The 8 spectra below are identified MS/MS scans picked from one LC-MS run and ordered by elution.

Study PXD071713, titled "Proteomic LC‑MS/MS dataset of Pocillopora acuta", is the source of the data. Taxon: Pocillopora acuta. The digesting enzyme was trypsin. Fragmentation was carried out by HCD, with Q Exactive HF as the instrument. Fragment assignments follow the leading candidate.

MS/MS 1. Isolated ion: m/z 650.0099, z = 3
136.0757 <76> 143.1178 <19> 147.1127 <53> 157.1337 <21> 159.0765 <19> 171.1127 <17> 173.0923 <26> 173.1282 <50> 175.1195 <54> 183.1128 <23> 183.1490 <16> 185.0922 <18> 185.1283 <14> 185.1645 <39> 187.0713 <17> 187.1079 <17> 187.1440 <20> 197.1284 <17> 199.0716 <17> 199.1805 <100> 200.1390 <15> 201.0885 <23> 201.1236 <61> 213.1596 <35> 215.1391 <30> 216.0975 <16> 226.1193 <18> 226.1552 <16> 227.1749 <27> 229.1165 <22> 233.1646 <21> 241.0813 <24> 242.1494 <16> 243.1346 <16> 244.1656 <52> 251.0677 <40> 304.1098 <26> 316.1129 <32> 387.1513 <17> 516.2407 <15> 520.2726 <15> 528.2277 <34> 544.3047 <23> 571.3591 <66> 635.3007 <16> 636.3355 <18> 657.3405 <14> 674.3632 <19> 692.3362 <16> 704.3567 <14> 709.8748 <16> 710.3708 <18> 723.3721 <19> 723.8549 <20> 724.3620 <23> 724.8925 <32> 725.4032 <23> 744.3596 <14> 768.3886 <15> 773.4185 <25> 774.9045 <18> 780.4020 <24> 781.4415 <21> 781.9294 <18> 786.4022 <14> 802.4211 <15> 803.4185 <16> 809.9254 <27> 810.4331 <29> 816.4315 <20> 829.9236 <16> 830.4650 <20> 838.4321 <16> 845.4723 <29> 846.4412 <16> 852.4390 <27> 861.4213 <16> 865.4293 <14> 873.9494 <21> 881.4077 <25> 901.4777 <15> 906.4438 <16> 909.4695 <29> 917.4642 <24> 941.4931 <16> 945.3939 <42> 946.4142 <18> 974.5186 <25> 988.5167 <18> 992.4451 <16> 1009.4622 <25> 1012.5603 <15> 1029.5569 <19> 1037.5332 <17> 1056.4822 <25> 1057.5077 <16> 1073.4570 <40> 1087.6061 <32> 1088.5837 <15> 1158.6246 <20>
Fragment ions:
173.1282  a2
175.1195  y1
183.1128  b2-18
201.1236  b2
571.3591  y5
709.8748  y13^2+
710.3708  y13^2+ isotope
773.4185  y7
809.9254  y15^2+
810.4331  y15^2+ isotope
865.4293  y16-17^2+
873.9494  y16^2+
917.4642  y17^2+
1012.5603  y10-17
1029.5569  y10
1158.6246  y11
First choice: LSQAEFIEGAKSDPSIVR with an M+1 precursor (99%)
Molecular formula: C85H139N23O29
Bonds covered: 9 of 17
Observed mass: 1947.008 Da (M+1 peak)
Order taken from the database: A4-E5, F6-I7, G9-K11, S12-D13, P14-V17

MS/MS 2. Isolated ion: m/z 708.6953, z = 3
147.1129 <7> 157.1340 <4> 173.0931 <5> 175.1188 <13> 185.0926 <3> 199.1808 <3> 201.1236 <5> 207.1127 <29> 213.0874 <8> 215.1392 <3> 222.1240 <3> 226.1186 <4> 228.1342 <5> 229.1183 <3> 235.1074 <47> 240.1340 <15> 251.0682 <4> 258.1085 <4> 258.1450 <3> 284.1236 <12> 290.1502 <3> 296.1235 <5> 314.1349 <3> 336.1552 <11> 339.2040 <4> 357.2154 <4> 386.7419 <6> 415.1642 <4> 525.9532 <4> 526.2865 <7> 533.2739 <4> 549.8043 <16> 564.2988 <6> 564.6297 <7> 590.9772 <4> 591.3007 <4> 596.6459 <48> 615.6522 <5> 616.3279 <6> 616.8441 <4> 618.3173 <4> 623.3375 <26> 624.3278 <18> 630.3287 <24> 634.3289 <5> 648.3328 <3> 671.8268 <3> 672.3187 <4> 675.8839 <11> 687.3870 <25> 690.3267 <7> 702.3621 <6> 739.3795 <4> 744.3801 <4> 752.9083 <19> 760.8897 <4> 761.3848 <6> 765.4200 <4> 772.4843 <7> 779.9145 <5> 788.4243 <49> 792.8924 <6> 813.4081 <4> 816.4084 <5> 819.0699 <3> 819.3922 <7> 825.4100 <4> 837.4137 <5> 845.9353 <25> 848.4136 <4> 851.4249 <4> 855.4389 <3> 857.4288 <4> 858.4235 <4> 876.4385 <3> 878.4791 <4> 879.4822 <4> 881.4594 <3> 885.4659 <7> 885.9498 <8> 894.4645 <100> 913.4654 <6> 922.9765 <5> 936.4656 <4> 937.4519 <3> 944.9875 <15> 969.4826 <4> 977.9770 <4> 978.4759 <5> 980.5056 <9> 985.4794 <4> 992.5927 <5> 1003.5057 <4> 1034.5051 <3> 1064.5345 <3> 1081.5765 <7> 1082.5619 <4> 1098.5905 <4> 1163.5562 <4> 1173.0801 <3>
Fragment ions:
173.0931  int. AT
175.1188  y1
185.0926  int. PD-28
201.1236  int. SL
207.1127  a2
213.0874  int. PD
235.1074  b2
284.1236  int. PDA
296.1235  int. TPD-18
314.1349  int. TPD
336.1552  b3
386.7419  y6^2+
415.1642  int. PDAM
549.8043  y9^2+
596.6459  y15^3+
623.3375  y10^2+
630.3287  y16^3+
687.3870  y11^2+
690.3267  int. PDAMKF
702.3621  prec-18^3+
752.9083  y12^2+
772.4843  y6
779.9145  y13-17^2+
788.4243  y13^2+
845.9353  y14^2+
885.4659  y15-18^2+
885.9498  y15-17^2+
894.4645  y15^2+
936.4656  y16-17^2+
944.9875  y16^2+
980.5056  y17^2+
1081.5765  y9-17
1098.5905  y9
First choice: YATPDAMKFPNDRLQSLR with an M+1 precursor (99%)
Molecular formula: C93H147N27O28S
Bonds covered: 11 of 17
Observed mass: 2123.064 Da (M+1 peak)
Order taken from the database: P10-D12, R13-L17

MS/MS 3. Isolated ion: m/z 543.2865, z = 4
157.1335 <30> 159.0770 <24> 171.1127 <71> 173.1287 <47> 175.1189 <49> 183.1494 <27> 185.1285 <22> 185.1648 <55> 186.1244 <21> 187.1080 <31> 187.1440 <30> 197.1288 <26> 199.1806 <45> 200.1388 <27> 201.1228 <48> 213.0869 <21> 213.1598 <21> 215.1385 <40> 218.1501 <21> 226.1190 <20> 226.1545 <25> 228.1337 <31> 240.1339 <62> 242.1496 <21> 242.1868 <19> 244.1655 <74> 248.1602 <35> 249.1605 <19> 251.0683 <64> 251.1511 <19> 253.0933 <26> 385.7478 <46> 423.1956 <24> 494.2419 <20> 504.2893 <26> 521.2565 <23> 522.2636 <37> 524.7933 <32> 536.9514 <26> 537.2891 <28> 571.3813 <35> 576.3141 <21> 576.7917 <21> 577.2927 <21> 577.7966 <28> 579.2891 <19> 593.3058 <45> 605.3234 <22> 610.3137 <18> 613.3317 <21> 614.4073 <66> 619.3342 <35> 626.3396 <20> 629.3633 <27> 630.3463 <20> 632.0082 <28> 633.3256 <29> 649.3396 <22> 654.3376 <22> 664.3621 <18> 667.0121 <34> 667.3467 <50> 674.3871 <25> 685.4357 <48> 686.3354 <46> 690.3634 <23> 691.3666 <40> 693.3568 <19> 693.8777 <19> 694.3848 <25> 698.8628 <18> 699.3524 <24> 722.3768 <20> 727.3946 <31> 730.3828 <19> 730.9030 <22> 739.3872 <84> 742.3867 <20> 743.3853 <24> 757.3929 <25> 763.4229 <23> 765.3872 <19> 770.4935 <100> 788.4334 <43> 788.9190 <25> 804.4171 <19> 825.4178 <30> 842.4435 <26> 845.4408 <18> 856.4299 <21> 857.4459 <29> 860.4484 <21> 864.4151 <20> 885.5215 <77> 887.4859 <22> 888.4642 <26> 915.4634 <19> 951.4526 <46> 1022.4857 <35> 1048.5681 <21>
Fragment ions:
171.1127  b2
200.1388  a3
226.1545  y2-18
228.1337  b3
242.1496  int. AGI
244.1655  y2
385.7478  y7^2+
423.1956  int. GIDH
524.7933  y9^2+
593.3058  b6
610.3137  y17^3+
614.4073  y5
654.3376  y12^2+
667.0121  y19^3+
667.3467  y19^3+ isotope
730.3828  y14-18^2+
739.3872  y14^2+
770.4935  y7
788.9190  y15^2+
857.4459  y16^2+
885.5215  y8
1048.5681  y9
First choice: VAGIDHVGLGSDYDGVTRLPK with an M+1 precursor (99%)
Molecular formula: C95H153N27O31
Bonds covered: 12 of 20
Observed mass: 2169.117 Da (M+1 peak)
Order taken from the database: V1-A2, G8-L9, G10-D12, G15-V16, T17-L19, P20-K21

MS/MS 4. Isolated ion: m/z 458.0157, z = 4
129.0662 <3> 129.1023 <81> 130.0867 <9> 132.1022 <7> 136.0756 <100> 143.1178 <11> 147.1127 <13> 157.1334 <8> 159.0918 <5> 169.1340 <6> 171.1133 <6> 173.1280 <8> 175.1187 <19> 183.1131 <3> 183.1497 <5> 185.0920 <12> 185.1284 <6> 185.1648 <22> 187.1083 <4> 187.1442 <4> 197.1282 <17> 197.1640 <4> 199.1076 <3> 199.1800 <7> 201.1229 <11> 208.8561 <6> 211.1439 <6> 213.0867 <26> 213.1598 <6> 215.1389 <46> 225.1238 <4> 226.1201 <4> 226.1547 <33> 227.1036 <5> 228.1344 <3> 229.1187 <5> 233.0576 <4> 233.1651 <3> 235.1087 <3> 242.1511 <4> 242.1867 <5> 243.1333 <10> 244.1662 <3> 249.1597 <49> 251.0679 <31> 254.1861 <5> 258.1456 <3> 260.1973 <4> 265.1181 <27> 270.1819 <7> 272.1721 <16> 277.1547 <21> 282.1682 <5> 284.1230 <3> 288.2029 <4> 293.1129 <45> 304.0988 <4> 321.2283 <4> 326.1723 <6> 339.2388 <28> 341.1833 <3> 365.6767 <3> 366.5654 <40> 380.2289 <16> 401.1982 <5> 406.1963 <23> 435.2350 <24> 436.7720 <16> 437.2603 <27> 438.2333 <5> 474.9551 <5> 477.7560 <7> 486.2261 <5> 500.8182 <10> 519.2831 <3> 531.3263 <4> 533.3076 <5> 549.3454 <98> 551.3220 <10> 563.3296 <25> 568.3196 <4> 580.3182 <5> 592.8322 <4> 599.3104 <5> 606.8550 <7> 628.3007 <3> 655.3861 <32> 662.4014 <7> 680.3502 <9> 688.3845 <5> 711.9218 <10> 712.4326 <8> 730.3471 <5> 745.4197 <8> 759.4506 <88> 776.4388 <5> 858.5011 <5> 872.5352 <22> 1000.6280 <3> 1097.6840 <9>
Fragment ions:
136.0756  immonium Y
169.1340  int. PV-28
175.1187  y1
183.1497  int. LP-28
185.0920  int. PD-28
197.1282  int. PV
211.1439  int. LP
213.0867  int. PD
215.1389  int. EL-28
225.1238  int. EL-18
226.1547  int. PK
242.1867  int. KL
243.1333  int. EL
249.1597  a2
265.1181  int. YE-28
272.1721  y2
277.1547  b2
282.1682  y4^2+
293.1129  int. YE
326.1723  int. LPD
339.2388  int. PKL
341.1833  int. DPK
366.5654  y9^3+
380.2289  y6^2+
406.1963  b3
435.2350  y3
436.7720  y7^2+
437.2603  y11^3+
438.2333  int. PDPK
474.9551  y12^3+
500.8182  y8^2+
519.2831  b4
549.3454  y9^2+
551.3220  int. PDPKL
563.3296  y4
606.8550  y10^2+
655.3861  y11^2+
662.4014  y5
711.9218  y12^2+
759.4506  y6
872.5352  y7
1000.6280  y8
1097.6840  y9
First choice: LYELPDPKLPVKYPR with an M+1 precursor (99%)
Molecular formula: C88H138N20O22
Bonds covered: 13 of 14
Observed mass: 1828.034 Da (M+1 peak)
Order taken from the database: L1-Y2

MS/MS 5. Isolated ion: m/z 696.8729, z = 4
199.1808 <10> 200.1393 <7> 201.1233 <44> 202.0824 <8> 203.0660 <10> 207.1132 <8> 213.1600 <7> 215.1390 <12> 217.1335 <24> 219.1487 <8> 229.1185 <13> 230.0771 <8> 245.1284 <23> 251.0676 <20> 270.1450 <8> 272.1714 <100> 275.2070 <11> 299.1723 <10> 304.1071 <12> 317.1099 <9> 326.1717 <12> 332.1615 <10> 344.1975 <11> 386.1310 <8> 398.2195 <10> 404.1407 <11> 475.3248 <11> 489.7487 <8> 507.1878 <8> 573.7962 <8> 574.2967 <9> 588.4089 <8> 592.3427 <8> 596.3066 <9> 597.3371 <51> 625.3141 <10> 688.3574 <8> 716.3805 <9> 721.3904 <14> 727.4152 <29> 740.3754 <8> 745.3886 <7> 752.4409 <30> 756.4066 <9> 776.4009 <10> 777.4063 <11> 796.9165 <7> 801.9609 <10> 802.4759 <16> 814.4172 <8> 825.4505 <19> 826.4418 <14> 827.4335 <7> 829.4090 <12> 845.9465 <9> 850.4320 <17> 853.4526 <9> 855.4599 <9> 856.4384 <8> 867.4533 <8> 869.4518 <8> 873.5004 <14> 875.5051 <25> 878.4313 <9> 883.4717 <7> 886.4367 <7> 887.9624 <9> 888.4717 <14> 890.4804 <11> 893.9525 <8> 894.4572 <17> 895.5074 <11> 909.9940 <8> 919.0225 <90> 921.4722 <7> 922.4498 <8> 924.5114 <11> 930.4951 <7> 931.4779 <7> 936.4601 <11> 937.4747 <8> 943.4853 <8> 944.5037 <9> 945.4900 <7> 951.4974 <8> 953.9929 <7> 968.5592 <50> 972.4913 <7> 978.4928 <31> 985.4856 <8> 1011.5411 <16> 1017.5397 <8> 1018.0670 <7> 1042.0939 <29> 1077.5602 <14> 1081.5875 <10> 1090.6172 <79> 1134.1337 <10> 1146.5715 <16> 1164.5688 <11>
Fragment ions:
201.1233  b2
270.1450  b3-18
275.2070  y2
317.1099  int. SDN
332.1615  int. SPF
344.1975  int. PFV
404.1407  int. SDNS
475.3248  y4
588.4089  y5
727.4152  y19^3+
752.4409  y13^2+
875.5051  y15^2+
919.0225  y16^2+
968.5592  y17^2+
1042.0939  y18^2+
1090.6172  y19^2+
1134.1337  y20^2+
1146.5715  b21-17^2+
First choice: VTSDNSPFVSFVPREPGEHLISIKK with an M+1 precursor (90%); alternatively VTSDN(+0.98)SPFVSFVPREPGEHLISIKK (10%)
Molecular formula: C126H199N33O38
Bonds covered: 11 of 24
Observed mass: 2783.462 Da (M+1 peak)
Order taken from the database: V1-T2, S3-N5, F11-V12, P13-L20, S22-I23

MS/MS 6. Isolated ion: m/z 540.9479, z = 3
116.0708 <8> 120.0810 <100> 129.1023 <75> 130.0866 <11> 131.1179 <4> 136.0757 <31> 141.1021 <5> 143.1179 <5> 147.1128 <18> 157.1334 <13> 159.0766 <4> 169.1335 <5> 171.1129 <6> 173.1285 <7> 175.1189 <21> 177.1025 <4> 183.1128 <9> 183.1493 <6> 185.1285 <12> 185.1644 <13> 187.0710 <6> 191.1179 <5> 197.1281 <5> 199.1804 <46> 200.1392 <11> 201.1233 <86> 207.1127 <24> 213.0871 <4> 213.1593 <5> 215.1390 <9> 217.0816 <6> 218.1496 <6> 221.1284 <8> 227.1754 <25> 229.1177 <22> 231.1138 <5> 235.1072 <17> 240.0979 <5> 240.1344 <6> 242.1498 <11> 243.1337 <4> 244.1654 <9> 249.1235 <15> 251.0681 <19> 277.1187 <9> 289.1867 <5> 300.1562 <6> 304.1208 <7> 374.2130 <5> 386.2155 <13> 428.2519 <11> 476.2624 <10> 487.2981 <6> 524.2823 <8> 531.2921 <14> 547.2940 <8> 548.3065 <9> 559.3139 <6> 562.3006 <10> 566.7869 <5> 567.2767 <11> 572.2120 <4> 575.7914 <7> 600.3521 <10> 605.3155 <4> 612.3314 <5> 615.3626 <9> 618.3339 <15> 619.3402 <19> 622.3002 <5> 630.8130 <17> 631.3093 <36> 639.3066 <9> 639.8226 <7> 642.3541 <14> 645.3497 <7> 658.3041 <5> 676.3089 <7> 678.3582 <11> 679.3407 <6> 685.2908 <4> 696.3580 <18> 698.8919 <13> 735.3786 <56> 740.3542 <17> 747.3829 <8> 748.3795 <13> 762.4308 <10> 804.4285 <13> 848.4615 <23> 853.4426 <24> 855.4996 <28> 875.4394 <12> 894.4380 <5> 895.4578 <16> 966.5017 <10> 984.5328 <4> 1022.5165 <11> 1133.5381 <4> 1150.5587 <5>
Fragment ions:
120.0810  immonium F
129.1023  y1-18
130.0866  y1-17
147.1128  y1
200.1392  y2-18
201.1233  a2
218.1496  y2
229.1177  b2
289.1867  y3
566.7869  y10-18^2+
567.2767  y10-17^2+
575.7914  y10^2+
630.8130  y11-18^2+
631.3093  y11-17^2+
639.8226  y11^2+
658.3041  y6-18
676.3089  y6
696.3580  y12^2+
875.4394  y8
1022.5165  y9
1133.5381  y10-17
1150.5587  y10
First choice: DLIQQFAKEEEAAK with an M+1 precursor (99%)
Molecular formula: C71H114N18O25
Bonds covered: 9 of 13
Observed mass: 1619.822 Da (M+1 peak)
Order taken from the database: D1-L2, A7-K8

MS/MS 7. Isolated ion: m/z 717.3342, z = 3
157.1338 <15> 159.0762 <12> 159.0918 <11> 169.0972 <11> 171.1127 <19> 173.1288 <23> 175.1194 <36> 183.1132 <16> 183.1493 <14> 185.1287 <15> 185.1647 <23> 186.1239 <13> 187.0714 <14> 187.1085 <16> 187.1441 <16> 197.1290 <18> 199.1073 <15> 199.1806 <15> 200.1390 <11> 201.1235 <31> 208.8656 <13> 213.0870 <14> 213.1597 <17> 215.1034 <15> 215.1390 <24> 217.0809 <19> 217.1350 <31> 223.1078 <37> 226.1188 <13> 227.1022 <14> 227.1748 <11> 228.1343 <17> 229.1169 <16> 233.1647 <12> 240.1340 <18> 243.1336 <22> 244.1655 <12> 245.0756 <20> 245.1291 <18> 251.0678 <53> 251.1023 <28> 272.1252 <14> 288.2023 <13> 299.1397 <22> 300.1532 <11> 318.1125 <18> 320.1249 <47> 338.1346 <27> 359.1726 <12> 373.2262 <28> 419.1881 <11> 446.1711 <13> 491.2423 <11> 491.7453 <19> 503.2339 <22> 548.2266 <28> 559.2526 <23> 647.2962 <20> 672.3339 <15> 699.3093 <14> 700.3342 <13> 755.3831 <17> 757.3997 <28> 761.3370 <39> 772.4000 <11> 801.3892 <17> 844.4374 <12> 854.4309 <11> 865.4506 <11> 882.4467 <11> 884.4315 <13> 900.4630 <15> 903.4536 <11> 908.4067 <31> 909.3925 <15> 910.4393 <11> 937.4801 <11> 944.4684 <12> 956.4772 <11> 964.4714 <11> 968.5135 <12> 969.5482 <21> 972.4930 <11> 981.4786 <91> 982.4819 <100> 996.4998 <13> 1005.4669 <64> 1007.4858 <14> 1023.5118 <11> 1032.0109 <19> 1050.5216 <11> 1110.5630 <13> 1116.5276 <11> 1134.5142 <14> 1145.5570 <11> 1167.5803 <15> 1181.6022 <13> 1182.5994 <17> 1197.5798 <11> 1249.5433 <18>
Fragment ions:
157.1338  a2
185.1287  b2
245.0756  y2-18
300.1532  b3
419.1881  y3
503.2339  y8^2+
548.2266  y4
559.2526  b6
647.2962  y5
672.3339  b7
761.3370  y6
801.3892  b8
882.4467  b9-18
900.4630  b9
908.4067  y7
1005.4669  y8
1134.5142  y9
1249.5433  y10
First choice: IADCGVIEVDEPFNVERED with an M+1 precursor (90%)
Observed mass: 2148.981 Da (M+1 peak)

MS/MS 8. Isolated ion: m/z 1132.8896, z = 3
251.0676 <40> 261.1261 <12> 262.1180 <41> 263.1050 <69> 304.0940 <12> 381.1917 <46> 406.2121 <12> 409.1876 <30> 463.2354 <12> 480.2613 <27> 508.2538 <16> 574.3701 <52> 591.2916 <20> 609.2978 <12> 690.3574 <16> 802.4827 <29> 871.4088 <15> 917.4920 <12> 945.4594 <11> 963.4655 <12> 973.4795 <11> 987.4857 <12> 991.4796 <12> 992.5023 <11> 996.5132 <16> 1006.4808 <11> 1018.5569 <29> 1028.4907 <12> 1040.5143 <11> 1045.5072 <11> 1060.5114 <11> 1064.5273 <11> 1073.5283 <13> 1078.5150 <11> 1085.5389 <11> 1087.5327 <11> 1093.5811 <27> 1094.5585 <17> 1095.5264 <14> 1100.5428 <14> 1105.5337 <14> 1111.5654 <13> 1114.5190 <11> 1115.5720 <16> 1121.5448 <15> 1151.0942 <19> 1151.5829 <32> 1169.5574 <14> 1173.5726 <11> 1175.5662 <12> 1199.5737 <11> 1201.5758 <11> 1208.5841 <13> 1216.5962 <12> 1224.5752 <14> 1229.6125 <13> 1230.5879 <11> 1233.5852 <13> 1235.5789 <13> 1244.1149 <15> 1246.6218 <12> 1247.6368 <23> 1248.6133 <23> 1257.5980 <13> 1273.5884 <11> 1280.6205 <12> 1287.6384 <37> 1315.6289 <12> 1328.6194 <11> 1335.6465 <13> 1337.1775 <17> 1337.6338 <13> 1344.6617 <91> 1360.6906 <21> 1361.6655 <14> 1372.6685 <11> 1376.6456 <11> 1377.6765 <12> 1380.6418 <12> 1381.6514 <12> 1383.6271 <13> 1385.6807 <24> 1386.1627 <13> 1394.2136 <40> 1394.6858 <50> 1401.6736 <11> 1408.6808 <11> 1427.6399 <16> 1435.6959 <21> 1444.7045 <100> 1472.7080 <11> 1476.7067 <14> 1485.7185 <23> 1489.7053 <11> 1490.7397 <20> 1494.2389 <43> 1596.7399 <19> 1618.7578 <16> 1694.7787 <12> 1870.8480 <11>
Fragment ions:
262.1180  b3
381.1917  a4
409.1876  b4
480.2613  a5
508.2538  b5
574.3701  y5
591.2916  b6-18
609.2978  b6
690.3574  b7-18
802.4827  y7
917.4920  y8
945.4594  b18-17^2+
963.4655  b10-17
1018.5569  y9
1064.5273  y29^3+
1093.5811  y19^2+
1095.5264  b11
1115.5720  y10-18
1151.0942  y20^2+
1199.5737  y21-18^2+
1208.5841  y21^2+
1229.6125  y11-18
1230.5879  y11-17
1244.1149  y22^2+
1247.6368  y11
1287.6384  y23^2+
1335.6465  y24-18^2+
1344.6617  y24^2+
1360.6906  y12
1385.6807  y25-17^2+
1394.2136  y25^2+
1435.6959  y26-18^2+
1444.7045  y26^2+
1472.7080  y13-17
1485.7185  y27-17^2+
1494.2389  y27^2+
First choice: GFGFVTVNSADDIQRAVEELNDTDLDGRTIK with an M+1 precursor (99%)
Molecular formula: C145H231N41O53
Bonds covered: 17 of 30
Observed mass: 3395.647 Da (M+1 peak)
Order taken from the database: G1-F2, I13-E19, N21-D22, L25-D26, G27-K31